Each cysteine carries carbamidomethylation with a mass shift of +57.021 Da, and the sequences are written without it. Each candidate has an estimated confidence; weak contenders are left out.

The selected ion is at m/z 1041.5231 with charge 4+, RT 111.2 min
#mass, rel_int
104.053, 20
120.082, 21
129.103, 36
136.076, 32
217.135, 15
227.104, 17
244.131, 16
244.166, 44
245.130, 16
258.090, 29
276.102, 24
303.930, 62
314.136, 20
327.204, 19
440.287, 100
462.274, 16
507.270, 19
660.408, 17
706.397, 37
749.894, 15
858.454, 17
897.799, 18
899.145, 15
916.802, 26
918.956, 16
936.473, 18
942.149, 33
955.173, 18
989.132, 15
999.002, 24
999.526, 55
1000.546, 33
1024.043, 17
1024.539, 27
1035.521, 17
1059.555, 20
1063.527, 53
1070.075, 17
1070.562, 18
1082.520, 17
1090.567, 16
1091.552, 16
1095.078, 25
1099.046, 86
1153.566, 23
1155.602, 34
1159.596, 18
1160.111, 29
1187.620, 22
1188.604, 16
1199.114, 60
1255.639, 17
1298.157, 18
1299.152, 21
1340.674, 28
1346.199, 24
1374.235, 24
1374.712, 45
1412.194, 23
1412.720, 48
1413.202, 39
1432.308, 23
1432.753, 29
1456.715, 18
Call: YKGIPFPVGMYSPESLSLAENTSNVRDDDIFIVTYPK (0.90)
PTMs: none | Calculated mass: 4162.0609 Da | Precursor error: +0.6 ppm | Bond coverage: 12 of 36 | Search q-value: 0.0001 | Taxon: Mus musculus | Order taken from the database: Y1-I4, P5-F6, P7-M10, Y11-S12, P13-E14, N21-Y35, P36-K37
Peak identities:
y2: 244.166
y17++: 999.002
y18++: 1063.527
y19++: 1099.046
y20++: 1155.602
y21++: 1199.114
y22++: 1255.639
y23++: 1299.152
y25++: 1412.194
b4: 462.274
b6: 706.397
b10: 1090.567
b12: 1340.674
y1-H2O: 129.103
b17-NH3++: 918.956
int SPE: 314.136
immonium M: 104.053
immonium F: 120.082
immonium Y: 136.076

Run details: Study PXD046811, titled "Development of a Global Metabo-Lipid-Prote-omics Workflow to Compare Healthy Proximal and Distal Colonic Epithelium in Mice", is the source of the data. Organism of origin: Mus musculus. MTBE/MeOH/NH4Cl extraction; protein pellet lysed in urea, reduced, alkylated, trypsin digested, C18 desalted; nanoLC Q Exactive HF-X, DDA, positive mode. Sample conditions: genotype: wild type; health: healthy. Proteins were cut into peptides with trypsin. Recorded with HCD fragmentation (instrument: Q Exactive HF-X).